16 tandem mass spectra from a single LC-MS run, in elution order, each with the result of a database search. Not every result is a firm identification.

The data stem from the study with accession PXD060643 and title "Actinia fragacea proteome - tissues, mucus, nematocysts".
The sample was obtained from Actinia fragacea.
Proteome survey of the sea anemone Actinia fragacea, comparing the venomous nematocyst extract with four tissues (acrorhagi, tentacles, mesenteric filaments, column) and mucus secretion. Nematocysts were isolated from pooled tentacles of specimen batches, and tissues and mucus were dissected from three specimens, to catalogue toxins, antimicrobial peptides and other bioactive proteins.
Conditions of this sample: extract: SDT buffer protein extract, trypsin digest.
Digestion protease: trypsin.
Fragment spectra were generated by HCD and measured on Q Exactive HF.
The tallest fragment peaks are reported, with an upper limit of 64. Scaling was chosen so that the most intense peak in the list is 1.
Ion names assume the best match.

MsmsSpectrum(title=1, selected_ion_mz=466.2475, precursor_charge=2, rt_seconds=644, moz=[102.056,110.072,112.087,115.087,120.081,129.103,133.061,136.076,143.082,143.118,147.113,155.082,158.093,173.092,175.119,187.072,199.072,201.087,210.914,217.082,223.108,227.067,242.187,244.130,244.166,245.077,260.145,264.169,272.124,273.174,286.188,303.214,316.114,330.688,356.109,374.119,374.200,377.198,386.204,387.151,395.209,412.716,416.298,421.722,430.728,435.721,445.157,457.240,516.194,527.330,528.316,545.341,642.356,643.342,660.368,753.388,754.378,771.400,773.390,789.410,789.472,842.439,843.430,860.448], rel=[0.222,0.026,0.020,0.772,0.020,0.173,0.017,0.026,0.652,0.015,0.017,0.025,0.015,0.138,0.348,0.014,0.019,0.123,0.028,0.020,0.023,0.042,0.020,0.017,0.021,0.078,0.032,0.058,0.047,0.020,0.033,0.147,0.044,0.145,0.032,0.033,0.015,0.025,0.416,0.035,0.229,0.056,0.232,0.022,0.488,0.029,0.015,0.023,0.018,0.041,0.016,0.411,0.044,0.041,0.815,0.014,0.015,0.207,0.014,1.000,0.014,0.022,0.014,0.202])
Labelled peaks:
147.113 → y1+
303.214 → y2+
416.298 → y3+
545.341 → y4+
273.174 → y4++
860.448 → y7+
430.728 → y7++
201.087 → b2+
316.114 → b3+
387.151 → b4+
516.194 → b5+
129.103 → y1-H2O+
286.188 → y2-NH3+
527.330 → y4-H2O+
528.316 → y4-NH3+
264.169 → y4-H2O++
842.439 → y7-H2O+
421.722 → y7-H2O++
173.092 → a2+
457.240 → prec-H2O++
445.157 → internal-EDAE
102.056 → imm E
112.087 → imm R-NH3
Top hit: AEDAELRK
Certainty: 0.95
Precursor error: +3.6 ppm; Matched intensity: 32%; Bond coverage: 7 of 7

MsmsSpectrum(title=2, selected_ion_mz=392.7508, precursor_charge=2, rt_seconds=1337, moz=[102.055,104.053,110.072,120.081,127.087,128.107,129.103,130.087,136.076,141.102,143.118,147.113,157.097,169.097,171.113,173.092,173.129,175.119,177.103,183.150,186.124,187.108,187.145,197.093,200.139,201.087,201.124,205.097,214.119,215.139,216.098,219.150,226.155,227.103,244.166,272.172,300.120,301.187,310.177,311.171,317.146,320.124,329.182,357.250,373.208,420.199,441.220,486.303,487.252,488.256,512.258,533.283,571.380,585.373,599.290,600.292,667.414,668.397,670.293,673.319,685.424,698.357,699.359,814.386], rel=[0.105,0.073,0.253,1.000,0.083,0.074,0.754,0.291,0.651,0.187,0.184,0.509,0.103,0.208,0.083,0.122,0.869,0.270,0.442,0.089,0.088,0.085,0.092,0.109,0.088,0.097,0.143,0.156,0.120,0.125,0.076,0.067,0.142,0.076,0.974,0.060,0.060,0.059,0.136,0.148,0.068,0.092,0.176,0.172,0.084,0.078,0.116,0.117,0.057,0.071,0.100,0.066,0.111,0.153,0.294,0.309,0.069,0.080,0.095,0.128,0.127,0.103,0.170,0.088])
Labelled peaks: none made
Top hit: unassigned

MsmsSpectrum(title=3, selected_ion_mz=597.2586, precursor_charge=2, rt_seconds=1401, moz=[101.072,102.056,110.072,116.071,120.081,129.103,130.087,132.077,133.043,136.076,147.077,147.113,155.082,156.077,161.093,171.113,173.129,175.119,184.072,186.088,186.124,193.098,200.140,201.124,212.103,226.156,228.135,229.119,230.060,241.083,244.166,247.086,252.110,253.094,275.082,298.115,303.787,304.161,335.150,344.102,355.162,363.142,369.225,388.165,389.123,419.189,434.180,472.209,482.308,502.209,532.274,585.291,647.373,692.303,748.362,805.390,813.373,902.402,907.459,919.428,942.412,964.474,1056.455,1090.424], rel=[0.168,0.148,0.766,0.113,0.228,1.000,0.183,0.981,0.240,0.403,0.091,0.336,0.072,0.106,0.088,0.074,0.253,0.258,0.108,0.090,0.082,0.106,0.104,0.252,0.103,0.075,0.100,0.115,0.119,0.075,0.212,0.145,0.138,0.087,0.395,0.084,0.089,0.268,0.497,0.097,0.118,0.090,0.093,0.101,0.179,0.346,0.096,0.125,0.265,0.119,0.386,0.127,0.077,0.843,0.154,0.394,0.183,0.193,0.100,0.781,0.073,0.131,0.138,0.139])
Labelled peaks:
175.119 → y1+
692.303 → y5+
919.428 → y7+
275.082 → b2+
388.165 → b3+
502.209 → b4+
902.402 → y7-NH3+
133.043 → a1+
247.086 → a2+
102.056 → imm E
Top hit: C(+57.02)NINEC(+57.02)LDR
Certainty: 0.40
Runners-up: other [0.60]

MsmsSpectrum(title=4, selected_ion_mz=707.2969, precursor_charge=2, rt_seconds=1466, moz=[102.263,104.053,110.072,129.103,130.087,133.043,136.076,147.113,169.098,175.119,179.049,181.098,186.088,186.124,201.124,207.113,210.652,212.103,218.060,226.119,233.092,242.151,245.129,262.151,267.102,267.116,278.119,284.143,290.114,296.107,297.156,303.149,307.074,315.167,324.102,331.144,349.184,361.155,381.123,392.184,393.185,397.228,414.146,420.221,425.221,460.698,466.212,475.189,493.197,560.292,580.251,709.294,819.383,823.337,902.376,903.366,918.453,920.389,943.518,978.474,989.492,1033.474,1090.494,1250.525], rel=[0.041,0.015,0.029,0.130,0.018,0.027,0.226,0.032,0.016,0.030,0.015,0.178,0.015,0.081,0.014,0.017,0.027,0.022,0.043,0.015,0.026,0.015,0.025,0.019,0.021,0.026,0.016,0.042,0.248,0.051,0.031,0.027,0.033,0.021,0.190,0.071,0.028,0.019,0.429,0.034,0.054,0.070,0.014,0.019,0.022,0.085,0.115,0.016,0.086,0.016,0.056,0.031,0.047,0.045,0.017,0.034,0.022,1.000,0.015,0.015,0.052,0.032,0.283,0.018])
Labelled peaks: none made
Top hit: unidentified

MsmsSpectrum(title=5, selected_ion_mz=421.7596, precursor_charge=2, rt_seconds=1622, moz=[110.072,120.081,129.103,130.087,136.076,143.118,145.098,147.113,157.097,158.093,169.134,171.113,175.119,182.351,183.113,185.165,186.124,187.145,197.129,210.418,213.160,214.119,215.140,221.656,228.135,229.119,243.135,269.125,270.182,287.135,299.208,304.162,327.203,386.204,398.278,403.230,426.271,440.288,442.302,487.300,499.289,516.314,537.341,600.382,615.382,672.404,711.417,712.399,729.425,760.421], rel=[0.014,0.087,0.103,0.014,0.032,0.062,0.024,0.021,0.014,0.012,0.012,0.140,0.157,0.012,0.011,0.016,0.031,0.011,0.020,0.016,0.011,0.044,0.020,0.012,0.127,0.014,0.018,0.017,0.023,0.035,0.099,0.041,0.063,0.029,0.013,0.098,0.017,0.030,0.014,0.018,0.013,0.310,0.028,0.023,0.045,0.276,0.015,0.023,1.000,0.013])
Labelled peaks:
175.119 → y1+
403.230 → y3+
516.314 → y4+
615.382 → y5+
729.425 → y6+
228.135 → b2+
327.203 → b3+
440.288 → b4+
158.093 → y1-NH3+
386.204 → y3-NH3+
499.289 → y4-NH3+
711.417 → y6-H2O+
712.399 → y6-NH3+
299.208 → a3+
185.165 → internal-VI-CO
186.124 → internal-NV-CO
213.160 → internal-VI
214.119 → internal-NV
229.119 → internal-ID
Top hit: LNVIDIR
Certainty: 0.30
Runners-up: LNIVDIR [0.10]; other [0.60]
The peaks leave doubt about the order of one residue pair.

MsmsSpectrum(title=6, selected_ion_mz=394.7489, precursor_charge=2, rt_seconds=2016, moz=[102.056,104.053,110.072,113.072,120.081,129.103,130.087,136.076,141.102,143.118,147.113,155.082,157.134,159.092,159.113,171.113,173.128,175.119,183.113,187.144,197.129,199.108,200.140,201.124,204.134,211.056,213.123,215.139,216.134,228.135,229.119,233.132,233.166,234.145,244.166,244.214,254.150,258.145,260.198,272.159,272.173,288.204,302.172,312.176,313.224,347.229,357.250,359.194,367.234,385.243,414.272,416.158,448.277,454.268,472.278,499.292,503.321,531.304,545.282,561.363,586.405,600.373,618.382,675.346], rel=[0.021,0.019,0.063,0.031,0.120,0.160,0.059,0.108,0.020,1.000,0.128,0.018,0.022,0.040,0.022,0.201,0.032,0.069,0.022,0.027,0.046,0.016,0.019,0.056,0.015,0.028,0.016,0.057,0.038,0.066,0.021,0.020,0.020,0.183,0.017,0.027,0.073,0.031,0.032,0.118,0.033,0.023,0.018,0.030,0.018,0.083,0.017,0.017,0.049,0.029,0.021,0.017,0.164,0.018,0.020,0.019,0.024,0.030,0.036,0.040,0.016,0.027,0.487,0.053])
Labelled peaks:
147.113 → y1+
234.145 → y2+
347.229 → y3+
448.277 → y4+
561.363 → y5+
618.382 → y6+
171.113 → b2+
228.135 → b3+
129.103 → y1-H2O+
130.087 → y1-NH3+
216.134 → y2-H2O+
600.373 → y6-H2O+
143.118 → a2+
200.140 → a3+
173.128 → internal-LS-CO
183.113 → internal-LS-H2O
187.144 → internal-IT-CO
197.129 → internal-IT-H2O
201.124 → internal-LS
215.139 → internal-IT
254.150 → internal-GIT-H2O
272.159 → internal-GIT
302.172 → internal-TLS
385.243 → internal-LGIT
Top hit: GLGITLSK
Certainty: 0.95
Precursor error: +3.7 ppm; Matched intensity: 72%; Bond coverage: 6 of 7

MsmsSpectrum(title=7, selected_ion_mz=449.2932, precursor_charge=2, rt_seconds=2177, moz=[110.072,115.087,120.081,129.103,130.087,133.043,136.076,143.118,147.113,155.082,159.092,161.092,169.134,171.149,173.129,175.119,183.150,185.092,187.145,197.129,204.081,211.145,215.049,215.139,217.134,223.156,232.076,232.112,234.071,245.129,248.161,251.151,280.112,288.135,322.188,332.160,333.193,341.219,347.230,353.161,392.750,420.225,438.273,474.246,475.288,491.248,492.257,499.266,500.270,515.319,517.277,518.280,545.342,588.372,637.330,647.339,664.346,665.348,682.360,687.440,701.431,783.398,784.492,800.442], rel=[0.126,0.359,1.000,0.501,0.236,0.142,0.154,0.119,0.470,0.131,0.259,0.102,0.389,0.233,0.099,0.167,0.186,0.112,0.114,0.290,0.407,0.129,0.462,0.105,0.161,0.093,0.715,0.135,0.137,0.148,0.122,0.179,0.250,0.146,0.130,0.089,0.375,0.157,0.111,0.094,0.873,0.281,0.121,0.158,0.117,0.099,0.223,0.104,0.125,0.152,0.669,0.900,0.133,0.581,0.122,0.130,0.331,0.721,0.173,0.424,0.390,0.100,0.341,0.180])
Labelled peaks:
147.113 → y1+
248.161 → y2+
347.230 → y3+
475.288 → y4+
588.372 → y5+
687.440 → y6+
784.492 → y7+
392.750 → y7++
211.145 → b2+
129.103 → y1-H2O+
130.087 → y1-NH3+
183.150 → a2+
341.219 → internal-VLQ
438.273 → internal-PVLQ
Top hit: LPVLQVTK
Certainty: 0.98
Precursor error: +2.6 ppm; Matched intensity: 26%; Bond coverage: 7 of 7

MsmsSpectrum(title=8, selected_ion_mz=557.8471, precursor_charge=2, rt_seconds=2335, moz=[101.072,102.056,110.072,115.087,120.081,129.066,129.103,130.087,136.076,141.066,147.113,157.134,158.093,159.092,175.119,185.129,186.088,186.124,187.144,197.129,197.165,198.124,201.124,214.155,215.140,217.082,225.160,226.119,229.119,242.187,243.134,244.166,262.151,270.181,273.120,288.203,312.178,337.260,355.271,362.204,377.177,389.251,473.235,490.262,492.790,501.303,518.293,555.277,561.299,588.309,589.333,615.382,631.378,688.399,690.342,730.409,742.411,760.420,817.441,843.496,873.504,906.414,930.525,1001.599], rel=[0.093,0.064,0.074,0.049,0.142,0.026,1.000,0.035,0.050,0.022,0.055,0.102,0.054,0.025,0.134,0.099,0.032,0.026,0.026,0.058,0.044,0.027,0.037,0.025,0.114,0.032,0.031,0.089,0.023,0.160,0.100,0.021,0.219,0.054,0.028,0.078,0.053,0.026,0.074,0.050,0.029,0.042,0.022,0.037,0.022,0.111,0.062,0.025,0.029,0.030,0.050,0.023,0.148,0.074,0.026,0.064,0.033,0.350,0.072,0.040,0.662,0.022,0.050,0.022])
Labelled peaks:
175.119 → y1+
288.203 → y2+
389.251 → y3+
518.293 → y4+
631.378 → y5+
760.420 → y6+
873.504 → y7+
1001.599 → y8+
501.303 → y8++
242.187 → b2+
355.271 → b3+
158.093 → y1-NH3+
742.411 → y6-H2O+
492.790 → y8-NH3++
225.160 → b2-NH3+
337.260 → b3-H2O+
102.056 → imm E
Top hit: LKIEIETLR
Certainty: 0.99
Precursor error: +3.5 ppm; Matched intensity: 38%; Bond coverage: 8 of 8
Likely co-fragmented peptide: ALLEVVQTGGK (2+, m/z 557.83): y1+ 147.113, b2+ 185.129, y4+ 362.204, y5+ 490.262, y6+ 589.333, y7+ 688.399, y8+ 817.441, y9+ 930.525

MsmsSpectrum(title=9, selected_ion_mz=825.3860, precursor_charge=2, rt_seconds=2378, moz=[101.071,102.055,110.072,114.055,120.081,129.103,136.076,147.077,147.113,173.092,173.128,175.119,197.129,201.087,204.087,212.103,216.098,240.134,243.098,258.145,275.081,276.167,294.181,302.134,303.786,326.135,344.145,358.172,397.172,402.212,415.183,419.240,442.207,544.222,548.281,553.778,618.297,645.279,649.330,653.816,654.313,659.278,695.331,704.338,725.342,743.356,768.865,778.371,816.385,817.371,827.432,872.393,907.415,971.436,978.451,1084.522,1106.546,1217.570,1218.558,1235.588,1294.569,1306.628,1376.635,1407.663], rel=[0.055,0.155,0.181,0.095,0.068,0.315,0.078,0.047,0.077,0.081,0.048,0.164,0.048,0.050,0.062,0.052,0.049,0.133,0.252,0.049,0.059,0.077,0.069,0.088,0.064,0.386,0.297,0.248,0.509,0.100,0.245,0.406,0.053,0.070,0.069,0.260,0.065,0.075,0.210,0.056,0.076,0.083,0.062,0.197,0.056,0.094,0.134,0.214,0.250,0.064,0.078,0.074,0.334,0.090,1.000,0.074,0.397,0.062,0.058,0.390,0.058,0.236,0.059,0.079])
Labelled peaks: none made
Top hit: no reliable match

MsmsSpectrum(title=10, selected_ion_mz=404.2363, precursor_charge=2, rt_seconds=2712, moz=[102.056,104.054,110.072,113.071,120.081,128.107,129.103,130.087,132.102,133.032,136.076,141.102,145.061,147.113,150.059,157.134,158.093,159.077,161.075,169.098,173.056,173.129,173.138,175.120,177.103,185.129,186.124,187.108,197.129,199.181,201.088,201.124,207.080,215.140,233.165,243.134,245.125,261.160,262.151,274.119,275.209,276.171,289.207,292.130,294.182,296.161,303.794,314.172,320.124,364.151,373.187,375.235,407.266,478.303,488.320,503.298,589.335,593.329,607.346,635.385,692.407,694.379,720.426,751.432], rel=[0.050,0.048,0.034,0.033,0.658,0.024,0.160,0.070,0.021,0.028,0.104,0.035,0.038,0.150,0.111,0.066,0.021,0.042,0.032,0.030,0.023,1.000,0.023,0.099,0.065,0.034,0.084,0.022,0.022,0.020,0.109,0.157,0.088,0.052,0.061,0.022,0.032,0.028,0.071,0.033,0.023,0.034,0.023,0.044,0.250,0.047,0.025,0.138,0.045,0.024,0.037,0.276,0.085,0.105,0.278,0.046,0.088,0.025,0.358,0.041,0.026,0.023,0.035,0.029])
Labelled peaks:
147.113 → y1+
294.182 → y2+
407.266 → y3+
478.303 → y4+
607.346 → y5+
694.379 → y6+
201.124 → b2+
129.103 → y1-H2O+
130.087 → y1-NH3+
276.171 → y2-H2O+
589.335 → y5-H2O+
173.129 → a2+
157.134 → internal-AI-CO
185.129 → internal-AI
201.088 → internal-EA
233.165 → internal-IF-CO
261.160 → internal-IF
296.161 → internal-EAI-H2O
314.172 → internal-EAI
102.056 → imm E
120.081 → imm F
Top hit: LSEAIFK
Certainty: 0.98
Precursor error: +5.2 ppm; Matched intensity: 62%; Bond coverage: 6 of 6

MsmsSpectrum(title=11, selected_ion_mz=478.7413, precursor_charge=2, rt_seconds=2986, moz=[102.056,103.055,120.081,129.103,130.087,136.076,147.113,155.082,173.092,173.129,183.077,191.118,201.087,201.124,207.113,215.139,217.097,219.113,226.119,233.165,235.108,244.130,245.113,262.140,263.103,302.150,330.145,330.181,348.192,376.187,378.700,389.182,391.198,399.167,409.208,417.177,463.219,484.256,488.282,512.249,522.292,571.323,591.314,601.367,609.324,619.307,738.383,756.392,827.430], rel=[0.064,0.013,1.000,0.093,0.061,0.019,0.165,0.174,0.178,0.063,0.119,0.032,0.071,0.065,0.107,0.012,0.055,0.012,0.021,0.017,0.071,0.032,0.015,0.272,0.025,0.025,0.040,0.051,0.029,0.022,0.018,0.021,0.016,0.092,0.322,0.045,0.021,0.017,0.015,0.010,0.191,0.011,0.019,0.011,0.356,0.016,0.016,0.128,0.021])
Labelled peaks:
147.113 → y1+
262.140 → y2+
409.208 → y3+
522.292 → y4+
609.324 → y5+
756.392 → y6+
378.700 → y6++
827.430 → y7+
201.087 → b2+
129.103 → y1-H2O+
130.087 → y1-NH3+
244.130 → y2-H2O+
245.113 → y2-NH3+
391.198 → y3-H2O+
591.314 → y5-H2O+
738.383 → y6-H2O+
183.077 → b2-H2O+
330.145 → b3-H2O+
417.177 → b4-H2O+
102.056 → a1+
173.092 → a2+
173.129 → internal-SL-CO
191.118 → internal-AF-CO
201.124 → internal-SL
207.113 → internal-FS-CO
217.097 → internal-FS-H2O
219.113 → internal-AF
235.108 → internal-FS
263.103 → internal-FD
330.181 → internal-FSL-H2O
348.192 → internal-FSL
376.187 → internal-LFD
463.219 → internal-SLFD
120.081 → imm F
Top hit: EAFSLFDK
Certainty: 0.99
Precursor error: +3.1 ppm; Matched intensity: 89%; Bond coverage: 7 of 7

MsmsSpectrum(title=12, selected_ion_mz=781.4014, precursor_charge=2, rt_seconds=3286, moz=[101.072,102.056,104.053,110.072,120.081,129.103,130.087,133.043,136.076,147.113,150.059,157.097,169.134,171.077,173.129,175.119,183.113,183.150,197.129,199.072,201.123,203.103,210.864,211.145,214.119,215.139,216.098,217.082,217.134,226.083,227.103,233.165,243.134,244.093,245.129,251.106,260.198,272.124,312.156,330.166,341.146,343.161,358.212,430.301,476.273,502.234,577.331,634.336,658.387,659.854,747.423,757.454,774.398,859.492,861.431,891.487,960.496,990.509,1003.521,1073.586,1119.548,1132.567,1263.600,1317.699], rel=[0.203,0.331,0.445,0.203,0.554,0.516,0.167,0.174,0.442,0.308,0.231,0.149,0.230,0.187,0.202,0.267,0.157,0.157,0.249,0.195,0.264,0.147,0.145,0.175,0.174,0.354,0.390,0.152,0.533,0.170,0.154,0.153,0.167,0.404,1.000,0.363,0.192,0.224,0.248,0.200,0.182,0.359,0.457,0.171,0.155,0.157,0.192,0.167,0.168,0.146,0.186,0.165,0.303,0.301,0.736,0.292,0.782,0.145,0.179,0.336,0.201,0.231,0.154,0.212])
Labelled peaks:
147.113 → y1+
476.273 → y4+
634.336 → y6+
747.423 → y7+
990.509 → y9+
1119.548 → y10+
201.123 → b2+
330.166 → b3+
129.103 → y1-H2O+
130.087 → y1-NH3+
183.113 → b2-H2O+
312.156 → b3-H2O+
173.129 → a2+
102.056 → imm E
Top hit: ISELENELSASLEK
Certainty: 0.90
Precursor error: -0.0 ppm; Matched intensity: 19%; Bond coverage: 8 of 13

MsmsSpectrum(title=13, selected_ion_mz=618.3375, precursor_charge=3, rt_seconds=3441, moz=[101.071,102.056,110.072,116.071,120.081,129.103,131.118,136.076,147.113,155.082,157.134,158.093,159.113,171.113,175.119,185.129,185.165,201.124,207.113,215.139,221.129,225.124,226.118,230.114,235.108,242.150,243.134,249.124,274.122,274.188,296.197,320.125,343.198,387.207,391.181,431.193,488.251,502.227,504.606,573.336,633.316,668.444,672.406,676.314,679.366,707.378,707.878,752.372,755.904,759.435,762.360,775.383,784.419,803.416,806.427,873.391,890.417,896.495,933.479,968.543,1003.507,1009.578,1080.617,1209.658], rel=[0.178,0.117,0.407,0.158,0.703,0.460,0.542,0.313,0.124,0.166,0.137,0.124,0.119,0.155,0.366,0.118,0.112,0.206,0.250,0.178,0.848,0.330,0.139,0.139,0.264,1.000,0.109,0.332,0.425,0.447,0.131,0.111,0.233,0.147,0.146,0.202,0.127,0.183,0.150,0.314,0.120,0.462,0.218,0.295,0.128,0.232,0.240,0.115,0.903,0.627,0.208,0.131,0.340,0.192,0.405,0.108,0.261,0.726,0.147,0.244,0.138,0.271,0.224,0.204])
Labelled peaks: none made
Top hit: unidentified

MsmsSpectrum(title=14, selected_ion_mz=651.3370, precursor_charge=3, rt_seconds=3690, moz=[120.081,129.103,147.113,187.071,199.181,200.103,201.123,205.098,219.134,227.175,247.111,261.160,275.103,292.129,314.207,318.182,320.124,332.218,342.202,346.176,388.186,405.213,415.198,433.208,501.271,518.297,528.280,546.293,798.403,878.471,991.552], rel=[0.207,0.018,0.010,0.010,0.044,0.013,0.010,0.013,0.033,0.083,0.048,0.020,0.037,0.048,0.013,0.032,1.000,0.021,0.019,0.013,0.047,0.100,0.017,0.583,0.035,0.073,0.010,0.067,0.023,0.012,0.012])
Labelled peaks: none made
Top hit: no peptide assigned

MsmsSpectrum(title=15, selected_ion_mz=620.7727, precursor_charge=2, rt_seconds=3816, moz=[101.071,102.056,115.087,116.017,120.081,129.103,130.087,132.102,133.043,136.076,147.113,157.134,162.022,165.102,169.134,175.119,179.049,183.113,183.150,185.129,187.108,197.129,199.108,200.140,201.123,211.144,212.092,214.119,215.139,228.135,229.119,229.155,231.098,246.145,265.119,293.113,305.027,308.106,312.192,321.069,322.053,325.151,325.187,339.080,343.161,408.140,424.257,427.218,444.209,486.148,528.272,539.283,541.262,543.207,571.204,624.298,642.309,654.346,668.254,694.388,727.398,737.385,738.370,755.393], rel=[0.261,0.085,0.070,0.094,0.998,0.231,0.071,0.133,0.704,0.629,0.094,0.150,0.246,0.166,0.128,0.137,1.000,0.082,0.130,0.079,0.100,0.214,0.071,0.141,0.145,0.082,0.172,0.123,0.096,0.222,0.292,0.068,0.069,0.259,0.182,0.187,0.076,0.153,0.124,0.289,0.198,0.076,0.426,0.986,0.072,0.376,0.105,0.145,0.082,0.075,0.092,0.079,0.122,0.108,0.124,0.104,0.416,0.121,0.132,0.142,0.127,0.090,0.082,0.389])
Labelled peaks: none made
Top hit: not identified

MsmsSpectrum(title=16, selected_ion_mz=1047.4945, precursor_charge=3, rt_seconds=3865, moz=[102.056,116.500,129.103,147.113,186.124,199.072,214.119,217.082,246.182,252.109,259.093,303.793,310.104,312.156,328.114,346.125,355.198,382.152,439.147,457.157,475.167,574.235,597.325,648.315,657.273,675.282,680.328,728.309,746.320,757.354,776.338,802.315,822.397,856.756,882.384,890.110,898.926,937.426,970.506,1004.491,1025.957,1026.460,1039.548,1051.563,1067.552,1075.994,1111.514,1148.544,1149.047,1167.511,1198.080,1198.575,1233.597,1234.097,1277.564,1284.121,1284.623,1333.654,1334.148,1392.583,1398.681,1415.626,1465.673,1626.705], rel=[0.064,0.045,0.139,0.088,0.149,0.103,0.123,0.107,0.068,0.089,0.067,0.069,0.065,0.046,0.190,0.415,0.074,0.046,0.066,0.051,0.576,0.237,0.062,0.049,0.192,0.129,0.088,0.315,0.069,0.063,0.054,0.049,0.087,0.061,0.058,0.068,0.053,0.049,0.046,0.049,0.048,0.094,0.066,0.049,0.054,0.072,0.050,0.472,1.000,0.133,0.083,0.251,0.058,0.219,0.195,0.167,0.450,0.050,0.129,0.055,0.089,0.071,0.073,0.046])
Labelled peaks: none made
Top hit: no reliable match